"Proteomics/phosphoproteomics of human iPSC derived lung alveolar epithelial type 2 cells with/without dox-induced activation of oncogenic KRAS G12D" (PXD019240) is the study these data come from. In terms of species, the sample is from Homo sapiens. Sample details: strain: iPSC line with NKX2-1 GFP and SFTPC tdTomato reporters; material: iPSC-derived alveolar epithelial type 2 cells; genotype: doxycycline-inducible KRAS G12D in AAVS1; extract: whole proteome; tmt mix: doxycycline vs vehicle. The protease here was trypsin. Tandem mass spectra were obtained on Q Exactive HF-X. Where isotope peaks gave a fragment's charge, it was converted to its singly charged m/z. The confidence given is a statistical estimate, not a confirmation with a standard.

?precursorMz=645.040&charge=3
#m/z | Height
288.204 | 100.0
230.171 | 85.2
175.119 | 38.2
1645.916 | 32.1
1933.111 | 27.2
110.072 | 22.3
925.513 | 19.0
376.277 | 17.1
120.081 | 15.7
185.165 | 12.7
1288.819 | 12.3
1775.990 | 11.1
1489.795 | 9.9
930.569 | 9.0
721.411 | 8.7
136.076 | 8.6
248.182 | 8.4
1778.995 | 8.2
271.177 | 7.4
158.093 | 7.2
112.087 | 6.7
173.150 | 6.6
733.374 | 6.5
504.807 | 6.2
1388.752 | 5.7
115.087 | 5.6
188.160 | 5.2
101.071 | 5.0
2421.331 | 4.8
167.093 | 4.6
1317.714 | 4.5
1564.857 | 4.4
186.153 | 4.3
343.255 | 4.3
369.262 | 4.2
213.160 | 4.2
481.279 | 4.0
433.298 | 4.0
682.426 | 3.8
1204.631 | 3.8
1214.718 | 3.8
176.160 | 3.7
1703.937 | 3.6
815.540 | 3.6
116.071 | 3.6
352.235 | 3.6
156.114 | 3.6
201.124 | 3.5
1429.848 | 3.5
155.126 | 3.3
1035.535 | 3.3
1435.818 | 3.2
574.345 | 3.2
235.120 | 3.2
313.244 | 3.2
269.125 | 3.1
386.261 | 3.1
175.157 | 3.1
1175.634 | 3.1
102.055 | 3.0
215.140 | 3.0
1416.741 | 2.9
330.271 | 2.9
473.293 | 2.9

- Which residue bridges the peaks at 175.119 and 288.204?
  Observed difference: 113.085. Matching residue: leucine or isoleucine (L/I). Residue mass: 113.084.

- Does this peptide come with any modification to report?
  Yes, as follows: a TMT 6/10/11-plex tag on K10.

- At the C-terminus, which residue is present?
  Arginine, symbol R.

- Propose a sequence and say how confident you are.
  LVREIAQDFK[TMT6plex]TDLR
How sure: 99%
Alternative assignments: none

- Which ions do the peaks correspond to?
  288.204 (y2); 230.171 (whole tag); 175.119 (y1); 1645.916 (b12); 1933.111 (p); 925.513 (b8); 120.081 (imm. F); 185.165 (a2); 721.411 (int DFK[TMT6plex]T); 271.177 (y2-NH3); 158.093 (y1-NH3); 112.087 (imm. R-NH3); 504.807 (y6²⁺); 101.071 (imm. Q); 1564.857 (y11); 369.262 (b3); 213.160 (b2); 481.279 (b4-NH3); 682.426 (b6); 1703.937 (y12-NH3); 352.235 (b3-NH3); 1429.848 (b10); 1435.818 (y10); 574.345 (int K[TMT6plex]TD); 102.055 (imm. E)

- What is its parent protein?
  Histone H3.3 (H3-3A, P84243), residues 71 to 84 (other genes whose proteins hold it: 2).

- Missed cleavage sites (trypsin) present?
  Uncut after R3 and K10; total 2.